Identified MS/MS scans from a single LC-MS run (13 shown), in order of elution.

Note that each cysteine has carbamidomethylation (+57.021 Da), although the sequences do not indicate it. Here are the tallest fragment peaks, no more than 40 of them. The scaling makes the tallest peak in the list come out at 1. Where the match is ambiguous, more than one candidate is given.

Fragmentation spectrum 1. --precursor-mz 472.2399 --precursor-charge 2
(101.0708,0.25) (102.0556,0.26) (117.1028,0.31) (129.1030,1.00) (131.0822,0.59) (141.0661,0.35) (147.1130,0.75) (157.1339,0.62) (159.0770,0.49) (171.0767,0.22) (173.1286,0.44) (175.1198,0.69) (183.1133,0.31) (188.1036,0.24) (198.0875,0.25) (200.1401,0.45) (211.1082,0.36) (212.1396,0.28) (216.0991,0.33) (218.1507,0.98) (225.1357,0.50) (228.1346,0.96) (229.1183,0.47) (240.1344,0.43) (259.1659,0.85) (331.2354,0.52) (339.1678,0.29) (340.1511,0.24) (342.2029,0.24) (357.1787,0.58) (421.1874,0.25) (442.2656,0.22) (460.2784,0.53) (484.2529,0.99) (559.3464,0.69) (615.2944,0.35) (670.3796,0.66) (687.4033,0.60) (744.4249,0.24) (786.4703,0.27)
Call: NTLMPPDR (high, 90%)
PTMs: none
Backbone bonds with an ion: 4 of 7
Protein match: Electron transport complex, RnfABCDGE type, G subunit (rnfG, A0A0B7GRV7)
Observed mass: 942.465 Da
Peaks accounted for: y1+ = 175.1198, a2+ = 188.1036, b2-H2O+ = 198.0875, b2+ = 216.0991, y4+ = 484.2529, y5+ = 615.2944
Apparently also in the isolation window: GTVQVEIAK [z=2] - y1+ = 147.1130, b2+ = 159.0770, y2+ = 218.1507, y3+ = 331.2354, y4+ = 460.2784, y5+ = 559.3464, y6+ = 687.4033, y7+ = 786.4703

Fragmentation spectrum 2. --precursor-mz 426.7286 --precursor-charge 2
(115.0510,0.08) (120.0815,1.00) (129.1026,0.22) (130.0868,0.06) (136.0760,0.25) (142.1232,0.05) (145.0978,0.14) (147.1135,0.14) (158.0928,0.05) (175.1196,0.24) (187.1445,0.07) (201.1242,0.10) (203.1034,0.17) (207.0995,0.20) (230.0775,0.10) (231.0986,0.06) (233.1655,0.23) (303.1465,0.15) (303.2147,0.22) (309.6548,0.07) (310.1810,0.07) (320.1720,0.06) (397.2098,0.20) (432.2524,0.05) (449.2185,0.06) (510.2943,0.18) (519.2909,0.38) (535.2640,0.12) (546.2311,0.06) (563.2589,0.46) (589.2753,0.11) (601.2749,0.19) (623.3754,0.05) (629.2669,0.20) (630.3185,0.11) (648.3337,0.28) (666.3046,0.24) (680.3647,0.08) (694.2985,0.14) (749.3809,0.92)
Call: GGDIISYK (very high, 99%)
PTMs: none
Backbone bonds with an ion: 6 of 7
Observed mass: 851.443 Da
Peaks accounted for: b2+ = 115.0510, y1-H2O+ = 129.1026, y1-NH3+ = 130.0868, imm. Y = 136.0760, y1+ = 147.1135, b3+ = 230.0775, y2+ = 310.1810, y3+ = 397.2098, y4+ = 510.2943, y5+ = 623.3754
Apparently also in the isolation window: YRENMFITESEKR [z=4] - y1+ = 175.1196, y2+ = 303.2147, b2+ = 320.1720, b3+ = 449.2185, y4+ = 519.2909, b4+ = 563.2589, y5+ = 648.3337, b5+ = 694.2985, y6+ = 749.3809

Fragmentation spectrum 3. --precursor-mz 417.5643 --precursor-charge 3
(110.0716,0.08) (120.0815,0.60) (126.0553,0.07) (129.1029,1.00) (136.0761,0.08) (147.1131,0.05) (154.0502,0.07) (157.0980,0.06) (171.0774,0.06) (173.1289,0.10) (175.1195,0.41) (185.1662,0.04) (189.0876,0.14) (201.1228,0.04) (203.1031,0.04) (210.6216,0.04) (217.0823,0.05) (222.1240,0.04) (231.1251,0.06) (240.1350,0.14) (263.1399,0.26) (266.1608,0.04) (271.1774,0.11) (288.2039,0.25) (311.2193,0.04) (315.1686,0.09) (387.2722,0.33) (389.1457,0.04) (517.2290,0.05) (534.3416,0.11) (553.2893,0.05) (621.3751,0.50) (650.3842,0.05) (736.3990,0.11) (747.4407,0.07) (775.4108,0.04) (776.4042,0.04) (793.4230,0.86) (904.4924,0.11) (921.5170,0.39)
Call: LSEKGDSFVLR (very high, 99%)
PTMs: none
Backbone bonds with an ion: 9 of 10
Observed mass: 1249.671 Da
Peaks accounted for: imm. F = 120.0815, a2+ = 173.1289, y1+ = 175.1195, int(SE-CO) = 189.0876, b2+ = 201.1228, int(SE) = 217.0823, y2-NH3+ = 271.1774, y2+ = 288.2039, int(EKG) = 315.1686, y3+ = 387.2722, y4+ = 534.3416, y5+ = 621.3751, y6+ = 736.3990, y7-H2O+ = 775.4108, y7+ = 793.4230, y8-NH3+ = 904.4924, y8+ = 921.5170

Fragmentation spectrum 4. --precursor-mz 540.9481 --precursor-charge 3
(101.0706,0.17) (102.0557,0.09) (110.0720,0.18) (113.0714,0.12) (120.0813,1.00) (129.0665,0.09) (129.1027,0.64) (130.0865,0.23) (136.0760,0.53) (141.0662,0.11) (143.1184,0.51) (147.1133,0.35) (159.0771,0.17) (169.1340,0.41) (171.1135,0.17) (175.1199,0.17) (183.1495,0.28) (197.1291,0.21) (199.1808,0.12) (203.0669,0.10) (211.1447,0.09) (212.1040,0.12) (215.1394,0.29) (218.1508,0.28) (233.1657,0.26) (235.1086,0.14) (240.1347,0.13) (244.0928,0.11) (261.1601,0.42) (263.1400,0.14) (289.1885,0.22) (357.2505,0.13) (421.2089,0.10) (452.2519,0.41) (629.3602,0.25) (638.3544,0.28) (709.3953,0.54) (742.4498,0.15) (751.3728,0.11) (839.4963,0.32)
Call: GTSDQLGGPVASVYAAK (high, 90%)
PTMs: none
Backbone bonds with an ion: 7 of 16
Protein match: Putative peptidase (ygeY, A0A0B7GUD4)
Observed mass: 1619.822 Da
Peaks accounted for: imm. Q = 101.0706, y1-H2O+ = 129.1027, y1-NH3+ = 130.0865, imm. Y = 136.0760, b2-H2O+ = 141.0662, y1+ = 147.1133, b2+ = 159.0771, int(GGP) = 212.1040, y2+ = 218.1508, y3+ = 289.1885, int(ASVY) = 421.2089, y4+ = 452.2519, y6+ = 638.3544, y7+ = 709.3953

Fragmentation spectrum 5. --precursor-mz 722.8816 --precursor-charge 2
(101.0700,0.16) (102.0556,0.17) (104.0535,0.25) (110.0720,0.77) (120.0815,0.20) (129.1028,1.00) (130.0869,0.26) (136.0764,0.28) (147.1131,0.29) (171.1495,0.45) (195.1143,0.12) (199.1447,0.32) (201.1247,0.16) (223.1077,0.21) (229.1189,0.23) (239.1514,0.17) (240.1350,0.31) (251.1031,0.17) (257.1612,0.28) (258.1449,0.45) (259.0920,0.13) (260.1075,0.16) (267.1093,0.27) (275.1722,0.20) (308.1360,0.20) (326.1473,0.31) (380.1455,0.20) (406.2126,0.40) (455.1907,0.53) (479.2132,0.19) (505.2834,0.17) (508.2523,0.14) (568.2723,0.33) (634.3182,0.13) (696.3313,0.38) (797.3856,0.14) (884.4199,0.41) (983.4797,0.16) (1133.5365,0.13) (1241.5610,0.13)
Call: VVINTDLDEAVEK (high, 90%)
PTMs: none
Backbone bonds with an ion: 3 of 12
Protein match: ATP-dependent zinc metalloprotease FtsH (ftsH, A0A0B7GPU4)
Observed mass: 1443.749 Da
Peaks accounted for: imm. E = 102.0556, y1-H2O+ = 129.1028, y1-NH3+ = 130.0869, y1+ = 147.1131, a2+ = 171.1495, b2+ = 199.1447, y2-H2O+ = 258.1449, y10+ = 1133.5365
Apparently also in the isolation window: TSHEIQKVEEVSYEVMQK [z=3] - y2+ = 275.1722, b3+ = 326.1473, y3+ = 406.2126, b4+ = 455.1907, y4+ = 505.2834, b5+ = 568.2723, y5+ = 634.3182, b6+ = 696.3313, y6+ = 797.3856, y7+ = 884.4199

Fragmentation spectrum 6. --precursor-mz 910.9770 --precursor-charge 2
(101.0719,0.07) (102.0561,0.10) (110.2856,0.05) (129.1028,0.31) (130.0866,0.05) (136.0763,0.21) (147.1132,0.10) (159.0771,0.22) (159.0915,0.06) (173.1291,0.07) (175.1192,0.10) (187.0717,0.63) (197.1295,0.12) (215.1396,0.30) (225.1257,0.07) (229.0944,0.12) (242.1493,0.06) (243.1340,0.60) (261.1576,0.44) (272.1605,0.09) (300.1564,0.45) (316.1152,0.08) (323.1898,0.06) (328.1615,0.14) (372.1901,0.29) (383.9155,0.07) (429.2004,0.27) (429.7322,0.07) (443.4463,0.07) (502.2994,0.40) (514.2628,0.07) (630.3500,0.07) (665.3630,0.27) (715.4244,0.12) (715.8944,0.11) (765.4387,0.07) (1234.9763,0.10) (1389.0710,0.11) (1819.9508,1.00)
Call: GEIEITSVNNVYLQNK (high, 90%)
PTMs: none
Backbone bonds with an ion: 7 of 15
Protein match: Glucose-1-phosphate thymidylyltransferase (rmlA, A0A0B7GPD2)
Observed mass: 1819.939 Da
Peaks accounted for: imm. Q = 101.0719, imm. E = 102.0561, y1-H2O+ = 129.1028, y1-NH3+ = 130.0866, imm. Y = 136.0763, y1+ = 147.1132, a2+ = 159.0771, b2+ = 187.0717, int(IT-H2O) = 197.1295, int(IT) = 215.1396, int(EI-H2O) = 225.1257, int(NN) = 229.0944, int(LQ) = 242.1493, int(EI) = 243.1340, y2+ = 261.1576, a3+ = 272.1605, b3+ = 300.1564, int(VNN) = 328.1615, y3-NH3+ = 372.1901, b4+ = 429.2004, y4+ = 502.2994, y5+ = 665.3630

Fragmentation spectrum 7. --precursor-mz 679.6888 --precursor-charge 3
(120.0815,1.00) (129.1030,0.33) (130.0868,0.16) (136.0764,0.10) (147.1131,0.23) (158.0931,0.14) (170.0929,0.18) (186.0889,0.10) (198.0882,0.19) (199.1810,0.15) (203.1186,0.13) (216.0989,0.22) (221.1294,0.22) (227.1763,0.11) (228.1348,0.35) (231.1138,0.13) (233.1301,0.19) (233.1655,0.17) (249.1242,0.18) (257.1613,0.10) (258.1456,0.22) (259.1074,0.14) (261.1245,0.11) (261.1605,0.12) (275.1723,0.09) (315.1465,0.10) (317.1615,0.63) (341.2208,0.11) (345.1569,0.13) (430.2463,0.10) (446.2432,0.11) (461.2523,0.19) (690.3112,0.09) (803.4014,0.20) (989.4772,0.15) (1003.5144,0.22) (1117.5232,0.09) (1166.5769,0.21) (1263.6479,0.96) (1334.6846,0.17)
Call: GGTFLLNAPYGKDEIWQK (high, 90%)
PTMs: none
Backbone bonds with an ion: 8 of 17
Observed mass: 2036.045 Da
Peaks accounted for: imm. F = 120.0815, y1-H2O+ = 129.1030, y1-NH3+ = 130.0868, imm. Y = 136.0764, y1+ = 147.1131, int(NA-CO) = 158.0931, int(NA) = 186.0889, b3-H2O+ = 198.0882, int(LL-CO) = 199.1810, b3+ = 216.0989, int(TF-CO) = 221.1294, int(LL) = 227.1763, int(LN) = 228.1348, int(TF-H2O) = 231.1138, int(PY-CO) = 233.1301, int(FL-CO) = 233.1655, int(TF) = 249.1242, y2-H2O+ = 257.1613, y2-NH3+ = 258.1456, int(PY) = 261.1245, int(FL) = 261.1605, y2+ = 275.1723, int(WQ) = 315.1465, int(LLN) = 341.2208, b4-H2O+ = 345.1569, int(PYGK) = 446.2432, y3+ = 461.2523, int(PYGKDE) = 690.3112, y8+ = 1003.5144, y9+ = 1166.5769, y10+ = 1263.6479, b13+ = 1334.6846

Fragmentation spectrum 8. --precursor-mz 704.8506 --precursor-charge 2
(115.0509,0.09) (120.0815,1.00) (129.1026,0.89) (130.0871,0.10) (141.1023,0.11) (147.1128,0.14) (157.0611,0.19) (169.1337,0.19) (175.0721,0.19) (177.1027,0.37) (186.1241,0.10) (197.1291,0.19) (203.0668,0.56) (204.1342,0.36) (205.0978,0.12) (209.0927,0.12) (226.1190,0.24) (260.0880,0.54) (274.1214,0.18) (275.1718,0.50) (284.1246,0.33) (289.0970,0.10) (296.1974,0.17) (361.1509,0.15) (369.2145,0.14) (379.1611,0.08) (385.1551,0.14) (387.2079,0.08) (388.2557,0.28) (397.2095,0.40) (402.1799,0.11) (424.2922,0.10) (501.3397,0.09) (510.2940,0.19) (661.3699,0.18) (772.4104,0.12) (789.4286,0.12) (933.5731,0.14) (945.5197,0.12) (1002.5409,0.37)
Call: SDGFGGVQCLLAGK (very high, 99%)
PTMs: only the fixed ones
Backbone bonds with an ion: 11 of 13
Observed mass: 1407.687 Da
Peaks accounted for: int(GG) = 115.0509, imm. F = 120.0815, y1-H2O+ = 129.1026, y1-NH3+ = 130.0871, y1+ = 147.1128, a2+ = 175.0721, int(GF-CO) = 177.1027, y2-H2O+ = 186.1241, b2+ = 203.0668, y2+ = 204.1342, int(GF) = 205.0978, b3+ = 260.0880, int(CL) = 274.1214, y3+ = 275.1718, int(QC) = 289.0970, int(CLL) = 387.2079, y4+ = 388.2557, int(QCL) = 402.1799, y5+ = 501.3397, y6+ = 661.3699, y7-NH3+ = 772.4104, y7+ = 789.4286, y9+ = 945.5197, y10+ = 1002.5409

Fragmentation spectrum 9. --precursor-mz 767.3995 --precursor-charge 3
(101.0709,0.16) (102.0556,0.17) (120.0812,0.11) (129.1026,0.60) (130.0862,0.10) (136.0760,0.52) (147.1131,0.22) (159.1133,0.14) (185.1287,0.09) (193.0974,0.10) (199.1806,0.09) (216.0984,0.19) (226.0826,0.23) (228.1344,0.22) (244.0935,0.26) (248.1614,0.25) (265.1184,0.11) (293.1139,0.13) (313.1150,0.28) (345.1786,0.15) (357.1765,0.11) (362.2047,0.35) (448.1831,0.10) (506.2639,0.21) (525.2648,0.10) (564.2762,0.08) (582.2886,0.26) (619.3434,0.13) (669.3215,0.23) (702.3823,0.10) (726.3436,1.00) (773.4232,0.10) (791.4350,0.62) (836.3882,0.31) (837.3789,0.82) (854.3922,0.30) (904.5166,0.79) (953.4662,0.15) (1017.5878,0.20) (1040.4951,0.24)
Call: KVYDLTALLNESVQGSGYNTK (very high, 99%)
PTMs: none
Backbone bonds with an ion: 15 of 20
Protein match: F420-0--gamma-glutamyl ligase (FUT82_04200, A0A0B7GWU1)
Observed mass: 2299.177 Da
Peaks accounted for: imm. Q = 101.0709, imm. E = 102.0556, y1-H2O+ = 129.1026, y1-NH3+ = 130.0862, imm. Y = 136.0760, y1+ = 147.1131, int(AL) = 185.1287, int(NT) = 216.0984, int(NE-H2O) = 226.0826, int(LN) = 228.1344, int(NE) = 244.0935, y2+ = 248.1614, y3-NH3+ = 345.1786, int(LNE) = 357.1765, y3+ = 362.2047, b4+ = 506.2639, y4+ = 525.2648, y5-H2O+ = 564.2762, y5+ = 582.2886, b5+ = 619.3434, y6+ = 669.3215, b6-H2O+ = 702.3823, y7+ = 726.3436, b7-H2O+ = 773.4232, b7+ = 791.4350, y8-H2O+ = 836.3882, y8-NH3+ = 837.3789, y8+ = 854.3922, b8+ = 904.5166, y9+ = 953.4662, b9+ = 1017.5878, y10+ = 1040.4951

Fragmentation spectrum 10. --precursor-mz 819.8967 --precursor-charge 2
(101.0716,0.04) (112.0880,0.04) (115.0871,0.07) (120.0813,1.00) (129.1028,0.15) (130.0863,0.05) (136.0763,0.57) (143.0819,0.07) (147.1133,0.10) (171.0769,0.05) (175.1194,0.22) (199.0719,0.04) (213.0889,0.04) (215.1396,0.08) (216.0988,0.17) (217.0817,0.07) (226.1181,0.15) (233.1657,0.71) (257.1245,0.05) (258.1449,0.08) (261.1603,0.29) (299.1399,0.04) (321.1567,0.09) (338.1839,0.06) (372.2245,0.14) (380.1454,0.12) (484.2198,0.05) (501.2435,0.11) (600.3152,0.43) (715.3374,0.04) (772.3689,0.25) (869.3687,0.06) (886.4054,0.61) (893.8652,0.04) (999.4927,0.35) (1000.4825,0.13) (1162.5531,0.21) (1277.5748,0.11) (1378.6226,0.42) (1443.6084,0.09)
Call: FLTDYLNGDVYYR (very high, 99%)
PTMs: none
Backbone bonds with an ion: 11 of 12
Protein match: Phosphotransferase (FUT82_16225, A0A0B7GZH8)
Observed mass: 1637.779 Da
Peaks accounted for: imm. R-NH3 = 112.0880, imm. F = 120.0813, imm. Y = 136.0763, y1+ = 175.1194, int(TD-H2O) = 199.0719, int(LT) = 215.1396, int(TD) = 217.0817, a2+ = 233.1657, b2+ = 261.1603, y2-NH3+ = 321.1567, y2+ = 338.1839, int(TDY) = 380.1454, y3-NH3+ = 484.2198, y3+ = 501.2435, y4+ = 600.3152, y5+ = 715.3374, y6+ = 772.3689, y7-NH3+ = 869.3687, y7+ = 886.4054, y8+ = 999.4927, y9+ = 1162.5531, y10+ = 1277.5748, y11+ = 1378.6226

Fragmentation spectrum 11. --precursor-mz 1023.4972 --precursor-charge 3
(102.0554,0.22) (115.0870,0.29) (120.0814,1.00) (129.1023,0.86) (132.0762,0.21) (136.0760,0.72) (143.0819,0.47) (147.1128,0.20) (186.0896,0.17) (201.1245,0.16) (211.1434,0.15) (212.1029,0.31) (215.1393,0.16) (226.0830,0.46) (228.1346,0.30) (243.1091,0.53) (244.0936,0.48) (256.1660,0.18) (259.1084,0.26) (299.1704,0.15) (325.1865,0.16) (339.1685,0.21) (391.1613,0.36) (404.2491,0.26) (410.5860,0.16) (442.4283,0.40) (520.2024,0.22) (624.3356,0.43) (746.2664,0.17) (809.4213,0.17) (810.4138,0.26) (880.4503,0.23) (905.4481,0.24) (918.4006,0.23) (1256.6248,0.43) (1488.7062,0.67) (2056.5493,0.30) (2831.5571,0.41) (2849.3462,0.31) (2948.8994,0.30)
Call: AALNQSSIEFNELYTMFQTANAGYKEK (high, 90%)
PTMs: none
Backbone bonds with an ion: 9 of 26
Protein match: Chemotaxis protein CheA (cheA, A0A0B7GWL2)
Observed mass: 3067.470 Da
Peaks accounted for: imm. E = 102.0554, a2+ = 115.0870, imm. F = 120.0814, y1-H2O+ = 129.1023, imm. Y = 136.0760, b2+ = 143.0819, y1+ = 147.1128, int(NAG) = 243.1091, b3+ = 256.1660, int(ALN) = 299.1704, int(EFN) = 391.1613, y3+ = 404.2491, int(EFNE) = 520.2024, y5+ = 624.3356, y7+ = 809.4213, y8+ = 880.4503, y11+ = 1256.6248, y13+ = 1488.7062

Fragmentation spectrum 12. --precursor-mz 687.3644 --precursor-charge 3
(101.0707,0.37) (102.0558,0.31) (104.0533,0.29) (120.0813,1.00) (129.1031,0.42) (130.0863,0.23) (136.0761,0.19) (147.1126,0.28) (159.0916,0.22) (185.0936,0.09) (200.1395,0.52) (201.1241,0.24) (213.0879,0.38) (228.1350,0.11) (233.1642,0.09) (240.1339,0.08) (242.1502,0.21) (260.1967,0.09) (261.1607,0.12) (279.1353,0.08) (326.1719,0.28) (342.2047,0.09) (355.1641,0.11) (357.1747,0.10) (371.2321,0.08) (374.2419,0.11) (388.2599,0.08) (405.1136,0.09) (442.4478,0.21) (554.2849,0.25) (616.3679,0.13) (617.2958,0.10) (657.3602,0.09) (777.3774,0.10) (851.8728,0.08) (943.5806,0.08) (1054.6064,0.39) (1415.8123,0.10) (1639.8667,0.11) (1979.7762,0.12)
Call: NIQNFM(ox)ELPDLIDIQLK (high, 90%)
PTMs: oxidation on M6
Backbone bonds with an ion: 7 of 16
Protein match: DNA-directed RNA polymerase subunit beta (rpoB, A0A0B7GX19)
Observed mass: 2059.071 Da
Peaks accounted for: imm. Q = 101.0707, imm. E = 102.0558, imm. M = 104.0533, imm. F = 120.0813, y1-H2O+ = 129.1031, y1-NH3+ = 130.0863, y1+ = 147.1126, int(PD-CO) = 185.0936, a2+ = 200.1395, int(PD) = 213.0879, b2+ = 228.1350, int(IQ) = 242.1502, y2+ = 260.1967, int(LPD) = 326.1719, int(DLI) = 342.2047, int(DIQ) = 357.1747, y3-NH3+ = 371.2321, y3+ = 388.2599, int(PDLID) = 554.2849, y5+ = 616.3679, b5+ = 617.2958, y9+ = 1054.6064

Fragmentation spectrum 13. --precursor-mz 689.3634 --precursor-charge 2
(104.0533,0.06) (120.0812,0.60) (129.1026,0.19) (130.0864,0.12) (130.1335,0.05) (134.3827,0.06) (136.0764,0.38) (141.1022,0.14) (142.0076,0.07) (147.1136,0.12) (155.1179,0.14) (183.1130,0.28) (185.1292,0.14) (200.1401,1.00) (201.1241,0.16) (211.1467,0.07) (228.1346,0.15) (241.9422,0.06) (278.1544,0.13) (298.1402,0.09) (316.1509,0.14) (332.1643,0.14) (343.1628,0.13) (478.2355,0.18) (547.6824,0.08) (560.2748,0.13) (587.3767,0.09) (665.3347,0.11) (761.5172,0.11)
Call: NIDLSMLIAEMK (high, 90%)
PTMs: none
Backbone bonds with an ion: 5 of 11
Protein match: Hydrolase, TatD family (FUT82_12840, A0A0B7GZX3)
Observed mass: 1376.712 Da
Peaks accounted for: imm. M = 104.0533, y1-H2O+ = 129.1026, y1-NH3+ = 130.0864, y1+ = 147.1136, a2+ = 200.1401, b2+ = 228.1346, y2+ = 278.1544, int(DLS-H2O) = 298.1402, int(DLS) = 316.1509, int(LSM) = 332.1643, b3+ = 343.1628, y4+ = 478.2355

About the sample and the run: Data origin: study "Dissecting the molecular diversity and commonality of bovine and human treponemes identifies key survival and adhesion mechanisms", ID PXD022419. Sample details: material: cell pellet. The proteins had been digested by trypsin. Data were collected on Q Exactive.